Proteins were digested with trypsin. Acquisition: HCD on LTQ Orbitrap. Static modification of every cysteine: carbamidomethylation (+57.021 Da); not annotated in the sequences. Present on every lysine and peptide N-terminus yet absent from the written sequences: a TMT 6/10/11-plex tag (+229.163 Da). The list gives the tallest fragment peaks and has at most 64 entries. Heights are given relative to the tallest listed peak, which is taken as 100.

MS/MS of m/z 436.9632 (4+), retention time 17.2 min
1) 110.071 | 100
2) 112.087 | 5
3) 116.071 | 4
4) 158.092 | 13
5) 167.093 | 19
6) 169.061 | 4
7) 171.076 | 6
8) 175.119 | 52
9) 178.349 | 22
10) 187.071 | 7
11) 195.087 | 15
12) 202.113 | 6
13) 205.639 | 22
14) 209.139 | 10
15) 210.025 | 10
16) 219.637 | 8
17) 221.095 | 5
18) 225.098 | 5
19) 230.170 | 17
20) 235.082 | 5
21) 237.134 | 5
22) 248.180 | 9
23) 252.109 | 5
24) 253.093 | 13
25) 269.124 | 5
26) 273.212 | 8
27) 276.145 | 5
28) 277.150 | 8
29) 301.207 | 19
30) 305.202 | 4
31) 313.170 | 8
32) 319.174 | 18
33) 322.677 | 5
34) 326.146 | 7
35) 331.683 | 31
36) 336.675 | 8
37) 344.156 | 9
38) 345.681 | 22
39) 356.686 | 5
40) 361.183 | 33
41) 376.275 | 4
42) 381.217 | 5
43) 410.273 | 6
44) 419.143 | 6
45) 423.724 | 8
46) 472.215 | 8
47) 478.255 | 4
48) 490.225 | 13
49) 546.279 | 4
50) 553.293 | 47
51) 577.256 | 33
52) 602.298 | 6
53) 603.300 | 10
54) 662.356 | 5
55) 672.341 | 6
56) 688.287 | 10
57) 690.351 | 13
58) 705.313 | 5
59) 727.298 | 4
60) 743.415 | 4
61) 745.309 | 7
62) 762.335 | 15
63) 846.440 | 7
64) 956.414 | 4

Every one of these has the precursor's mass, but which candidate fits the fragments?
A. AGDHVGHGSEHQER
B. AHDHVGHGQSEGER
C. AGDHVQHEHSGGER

Option B. The counts of b and y ions that match are 3 for A, 15 for B and 3 for C.

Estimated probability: 99%
Marked peaks:
mz,ion
175.119,y1
361.183,y3
490.225,y4
577.256,y5
705.313,y6
762.335,y7
956.414,y9
301.207,b1
219.637,b2++
553.293,b3
277.150,b3++
690.351,b4
345.681,b4++
846.440,b6
423.724,b6++
158.092,y1-NH3
344.156,y3-NH3
472.215,y4-H2O
688.287,y6-NH3
745.309,y7-NH3
672.341,b4-H2O
336.675,b4-H2O++
273.212,a1
410.273,a2
662.356,a4
167.093,int GH-CO
169.061,int EG-H2O
187.071,int EG
195.087,int GH
209.139,int HV-CO
225.098,int HD-CO
237.134,int HV
252.109,int GHG
253.093,int HD
110.071,immonium H
112.087,immonium R-NH3
230.170,cleaved tag